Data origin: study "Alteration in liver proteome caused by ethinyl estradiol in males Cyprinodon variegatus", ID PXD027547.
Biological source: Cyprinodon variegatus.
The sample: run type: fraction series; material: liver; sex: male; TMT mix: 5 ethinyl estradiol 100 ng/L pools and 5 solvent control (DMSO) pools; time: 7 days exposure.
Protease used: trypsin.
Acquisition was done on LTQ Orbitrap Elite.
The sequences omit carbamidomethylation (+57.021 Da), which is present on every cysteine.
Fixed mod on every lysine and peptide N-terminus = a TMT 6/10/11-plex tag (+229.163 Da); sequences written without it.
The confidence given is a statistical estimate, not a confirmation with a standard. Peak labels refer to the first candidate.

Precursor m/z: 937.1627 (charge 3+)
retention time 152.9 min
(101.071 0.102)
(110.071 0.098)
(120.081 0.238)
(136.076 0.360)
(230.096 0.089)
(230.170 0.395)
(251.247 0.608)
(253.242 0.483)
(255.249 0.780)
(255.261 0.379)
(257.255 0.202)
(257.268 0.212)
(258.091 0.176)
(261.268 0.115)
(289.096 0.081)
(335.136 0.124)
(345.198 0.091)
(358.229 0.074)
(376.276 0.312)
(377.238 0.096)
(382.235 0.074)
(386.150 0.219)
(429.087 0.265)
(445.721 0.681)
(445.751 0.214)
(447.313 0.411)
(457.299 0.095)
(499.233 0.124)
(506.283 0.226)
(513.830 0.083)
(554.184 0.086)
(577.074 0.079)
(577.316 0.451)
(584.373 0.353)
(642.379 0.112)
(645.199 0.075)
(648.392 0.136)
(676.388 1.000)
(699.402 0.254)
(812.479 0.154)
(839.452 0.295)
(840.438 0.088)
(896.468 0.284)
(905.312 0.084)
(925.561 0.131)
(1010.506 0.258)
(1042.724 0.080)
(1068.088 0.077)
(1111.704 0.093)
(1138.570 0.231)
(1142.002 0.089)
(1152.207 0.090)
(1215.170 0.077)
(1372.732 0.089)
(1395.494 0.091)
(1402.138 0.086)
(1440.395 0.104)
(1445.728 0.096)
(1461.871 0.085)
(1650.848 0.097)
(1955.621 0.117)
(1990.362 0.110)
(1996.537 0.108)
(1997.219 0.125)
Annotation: 376.28 is y1, 447.31 is y2, 584.37 is y3, 699.40 is y4, 812.48 is y5, 925.56 is y6, 377.24 is b1, 506.28 is b2, 577.32 is b3, 676.39 is b4, 839.45 is b5, 896.47 is b6, 1010.51 is b7, 1138.57 is b8, 648.39 is a4, 335.14 is YGN internal, 386.15 is PCQ internal, 499.23 is PCQL internal, 101.07 is immonium Q, 110.07 is immonium H, 120.08 is immonium F, 136.08 is immonium Y, 230.17 is tag ion
Proposed sequence: FEAVYGNQFTPCQLLLDHAK
Estimated probability: 99%
Next best: none
Modifications: only the fixed ones; Chemical formula: C123[13C]8H199N29[15N]2O35S; Theoretical neutral mass: 2808.4675 Da; Bond coverage: 14 of 19; Protein's organism: Cyprinodon variegatus; Precursor neutral mass: 2808.466 Da